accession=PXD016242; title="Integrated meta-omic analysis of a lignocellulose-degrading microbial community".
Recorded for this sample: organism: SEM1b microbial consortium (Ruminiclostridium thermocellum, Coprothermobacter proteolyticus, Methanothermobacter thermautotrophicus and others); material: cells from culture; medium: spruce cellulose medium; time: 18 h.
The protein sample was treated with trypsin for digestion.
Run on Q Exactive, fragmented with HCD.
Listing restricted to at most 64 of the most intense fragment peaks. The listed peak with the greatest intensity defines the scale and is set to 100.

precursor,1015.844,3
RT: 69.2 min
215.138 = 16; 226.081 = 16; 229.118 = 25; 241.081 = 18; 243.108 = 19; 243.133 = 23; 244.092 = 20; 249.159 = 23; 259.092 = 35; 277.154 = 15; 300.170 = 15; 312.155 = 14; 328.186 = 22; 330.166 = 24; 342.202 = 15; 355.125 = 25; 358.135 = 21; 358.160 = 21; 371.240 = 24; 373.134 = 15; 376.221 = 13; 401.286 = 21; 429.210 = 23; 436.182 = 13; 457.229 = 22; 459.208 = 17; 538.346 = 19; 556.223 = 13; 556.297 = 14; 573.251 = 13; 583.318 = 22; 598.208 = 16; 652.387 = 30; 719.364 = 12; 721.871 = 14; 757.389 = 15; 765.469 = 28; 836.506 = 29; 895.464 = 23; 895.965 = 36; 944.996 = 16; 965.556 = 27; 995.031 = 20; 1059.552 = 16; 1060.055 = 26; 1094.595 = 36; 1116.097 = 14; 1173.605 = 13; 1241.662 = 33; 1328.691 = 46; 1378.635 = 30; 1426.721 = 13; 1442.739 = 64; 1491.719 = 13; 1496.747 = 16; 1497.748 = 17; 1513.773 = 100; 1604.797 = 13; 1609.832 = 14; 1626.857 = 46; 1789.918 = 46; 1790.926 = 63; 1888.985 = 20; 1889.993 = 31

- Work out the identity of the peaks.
  215.138  LE-CO internal
226.081  EN-H2O internal
229.118  DI internal
241.081  EE-H2O internal
243.108  NQ internal
243.133  LE internal
244.092  EN internal
249.159  YI-CO internal
259.092  EE internal
277.154  YI internal
312.155  b3-H2O
328.186  EVV internal
330.166  b3
342.202  IEV internal
355.125  EEN-H2O internal
358.135  NQD internal
358.160  DIE internal
373.134  EEN internal
376.221  VYI internal
401.286  y3
457.229  DIEV internal
459.208  b4
538.346  y4
556.223  b5-NH3
573.251  b5
652.387  y5
721.871  y12++
757.389  y13++
765.469  y6
836.506  y7
895.464  y15++
895.965  y15++ 13C
944.996  y16++
965.556  y8
1094.595  y9
1241.662  y10
1328.691  y11
1442.739  y12
1496.747  y13-NH3
1497.748  y13-NH3 13C
1513.773  y13
1609.832  y14-NH3
1626.857  y14
1789.918  y15
1790.926  y15 13C
1888.985  y16
1889.993  y16 13C

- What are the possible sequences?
  SLEENQDIEVVYIANSFEEALNHLIR
Confidence: 0.99
Close rivals: nothing close